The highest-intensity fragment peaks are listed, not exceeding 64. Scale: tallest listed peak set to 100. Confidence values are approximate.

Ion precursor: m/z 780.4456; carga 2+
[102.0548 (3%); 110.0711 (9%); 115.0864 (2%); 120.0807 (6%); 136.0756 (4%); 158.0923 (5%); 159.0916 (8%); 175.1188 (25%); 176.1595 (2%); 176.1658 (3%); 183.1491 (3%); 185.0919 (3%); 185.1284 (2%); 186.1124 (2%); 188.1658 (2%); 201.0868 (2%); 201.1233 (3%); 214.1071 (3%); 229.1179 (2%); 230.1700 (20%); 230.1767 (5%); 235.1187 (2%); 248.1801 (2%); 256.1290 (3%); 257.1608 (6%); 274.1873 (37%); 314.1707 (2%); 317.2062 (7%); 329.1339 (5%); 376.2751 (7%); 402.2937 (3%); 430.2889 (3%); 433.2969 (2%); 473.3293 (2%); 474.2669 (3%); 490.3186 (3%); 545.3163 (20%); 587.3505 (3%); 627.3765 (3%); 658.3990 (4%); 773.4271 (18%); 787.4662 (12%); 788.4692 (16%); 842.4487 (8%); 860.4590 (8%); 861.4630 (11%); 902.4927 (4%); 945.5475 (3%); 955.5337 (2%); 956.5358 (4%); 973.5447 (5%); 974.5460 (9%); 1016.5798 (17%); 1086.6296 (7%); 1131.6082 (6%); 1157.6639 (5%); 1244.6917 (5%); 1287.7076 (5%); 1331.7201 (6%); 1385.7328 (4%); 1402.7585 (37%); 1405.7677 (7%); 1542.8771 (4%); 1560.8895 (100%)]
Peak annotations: {"102.05": "Imm-E", "158.09": "y1-NH3", "175.12": "y1", "230.17": "intact tag", "257.16": "y2-NH3", "274.19": "y2", "314.17": "int(IAE)", "317.21": "b1", "402.29": "a2", "430.29": "b2", "474.27": "y4", "545.32": "b3", "587.35": "y5", "658.40": "b4", "773.43": "b5", "787.47": "y7", "842.45": "b6-H2O", "860.46": "b6", "902.49": "y8", "945.55": "a7", "955.53": "b7-H2O", "973.54": "b7", "1086.63": "b8", "1157.66": "b9"}
Best match: [TMT6plex]-SLDLDSIIAEVR (confident)
Calculated monoisotopic mass: 1558.8769 Da
Share of listed intensity explained: 40%
Bonds covered: 11 of 11
Organism: Homo sapiens
Precursor neutral mass: 1558.877 Da
Order not shown by the fragments: none

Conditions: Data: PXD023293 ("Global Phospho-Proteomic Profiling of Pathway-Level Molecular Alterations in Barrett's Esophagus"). Organism of origin: Homo sapiens. The sample: material: esophageal biopsy; multiplexed: Barrett's esophagus, paired adjacent normal and non-Barrett's control biopsies. Digestion was done with trypsin. MS instrument: Q Exactive HF-X. The peak lists were processed by MaxQuant, which moves fragments of known charge to their 1+ m/z.